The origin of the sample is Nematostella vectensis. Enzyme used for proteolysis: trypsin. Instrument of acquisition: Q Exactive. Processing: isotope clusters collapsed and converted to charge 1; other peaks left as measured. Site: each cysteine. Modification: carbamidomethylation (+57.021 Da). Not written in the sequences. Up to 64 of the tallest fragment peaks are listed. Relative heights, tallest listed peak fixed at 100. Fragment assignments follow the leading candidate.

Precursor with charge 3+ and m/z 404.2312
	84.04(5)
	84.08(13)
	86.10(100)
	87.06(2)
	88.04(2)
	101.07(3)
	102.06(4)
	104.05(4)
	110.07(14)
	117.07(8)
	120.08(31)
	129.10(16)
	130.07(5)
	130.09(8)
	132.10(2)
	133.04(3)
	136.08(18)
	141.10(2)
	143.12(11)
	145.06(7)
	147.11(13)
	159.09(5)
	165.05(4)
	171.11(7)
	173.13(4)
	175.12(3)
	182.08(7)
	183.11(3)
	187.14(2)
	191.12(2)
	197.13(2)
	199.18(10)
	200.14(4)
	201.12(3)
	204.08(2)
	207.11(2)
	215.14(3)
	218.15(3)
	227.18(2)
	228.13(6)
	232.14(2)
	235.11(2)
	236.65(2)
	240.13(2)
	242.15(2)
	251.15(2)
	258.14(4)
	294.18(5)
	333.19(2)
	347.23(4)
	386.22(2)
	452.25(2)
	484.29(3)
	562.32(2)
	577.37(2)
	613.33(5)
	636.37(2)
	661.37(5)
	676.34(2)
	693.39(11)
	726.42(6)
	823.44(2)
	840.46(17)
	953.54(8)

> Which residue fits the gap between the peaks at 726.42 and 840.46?
The peaks are 114.04 apart, matching asparagine (N) with residue mass 114.04.

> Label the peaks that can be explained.
imm. E-H2O (84.04), imm. K-NH3 (84.08), imm. L/I (86.10), imm. N (87.06), imm. E (102.06), imm. H (110.07), a2 (117.07), y1-H2O (129.10), y1-NH3 (130.09), int. GL-CO (143.12), b2 (145.06), y1 (147.11), int. GL (171.11), int. SL-CO (173.13), int. SL-H2O (183.11), int. LI-CO (199.18), int. IN-CO (200.14), int. SL (201.12), int. LI (227.18), int. IN (228.13), b3-H2O (240.13), b3 (258.14), y3 (347.23), y4 (484.29), y5 (613.33), y6 (726.42), y7-NH3 (823.44), y7 (840.46), y8 (953.54)

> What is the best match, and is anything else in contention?
SGLINLEHSLK
Probability correct: 0.99